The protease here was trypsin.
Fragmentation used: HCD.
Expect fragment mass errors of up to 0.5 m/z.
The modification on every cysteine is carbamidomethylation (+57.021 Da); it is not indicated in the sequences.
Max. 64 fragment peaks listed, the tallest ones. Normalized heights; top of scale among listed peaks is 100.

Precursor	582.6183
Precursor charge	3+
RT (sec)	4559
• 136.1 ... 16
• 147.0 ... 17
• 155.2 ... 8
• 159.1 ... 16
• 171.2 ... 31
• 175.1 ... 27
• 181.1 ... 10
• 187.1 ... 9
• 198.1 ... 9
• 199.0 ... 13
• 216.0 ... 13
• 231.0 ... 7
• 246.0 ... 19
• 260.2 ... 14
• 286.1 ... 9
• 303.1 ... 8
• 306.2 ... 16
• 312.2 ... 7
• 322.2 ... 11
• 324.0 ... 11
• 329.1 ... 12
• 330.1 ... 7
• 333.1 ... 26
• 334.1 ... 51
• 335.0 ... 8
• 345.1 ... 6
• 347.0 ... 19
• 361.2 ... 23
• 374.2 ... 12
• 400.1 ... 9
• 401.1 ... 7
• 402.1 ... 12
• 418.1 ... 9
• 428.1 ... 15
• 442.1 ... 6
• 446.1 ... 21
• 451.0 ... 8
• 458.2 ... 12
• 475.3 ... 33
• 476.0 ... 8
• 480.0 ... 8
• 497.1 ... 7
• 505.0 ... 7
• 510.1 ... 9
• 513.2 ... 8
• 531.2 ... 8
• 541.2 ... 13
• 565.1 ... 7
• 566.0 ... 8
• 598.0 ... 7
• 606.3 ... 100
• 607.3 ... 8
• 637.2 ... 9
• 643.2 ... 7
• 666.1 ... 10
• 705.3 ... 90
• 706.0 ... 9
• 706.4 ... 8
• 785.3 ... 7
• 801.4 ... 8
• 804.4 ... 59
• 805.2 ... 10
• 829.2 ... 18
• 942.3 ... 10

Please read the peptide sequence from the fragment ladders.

The neutral mass is 1744.833 Da for the 3+ precursor at m/z 582.6183.

y series read C-terminus first; origin at water plus a proton (19.018):
y1 147.0: +128.0 = K/Q
y2 260.2: +113.2 = L/I
y3 361.2: +101.0 = T
y4 475.3: +114.1 = N
y5 606.3: +131.0 = M
y6 705.3: +99.0 = V
y7 804.4: +99.1 = V
From: last y ion; to: whole peptide (MH+); difference: 941.4 = a gap, not read here

We read the b series from the N-terminus, starting from a proton (1.007):
b2 334.1: +333.1 = maybe F + W, or M(+15.99) + W; order not shown
b3 497.1: +163.0 = Y
b? 829.2: +332.1 = a gap, not read here
b? 942.3: +113.1 = L/I

That gives <333.1>Y<332.1>LVVMNTL(K/Q); these steps do not settle the rest. L is written for L/I.

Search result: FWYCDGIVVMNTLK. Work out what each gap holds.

333.1: FW, 333.148 by calculation
332.1: C[Carbamidomethyl]DG, 332.079 by calculation
Its calculated mass is 1744.832 Da, and the precursor gives 1744.833.

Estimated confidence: high, 99%
Ions assigned:
606.3,y5
705.3,y6
804.4,y7
334.1,b2
475.3,y4
361.2,y3
829.2,b6
147.0,y1
136.1,imm. Y
159.1,imm. W
260.2,y2
458.2,y4-NH3
181.1,y3^2
942.3,b7
607.3,y5 M+1
497.1,b3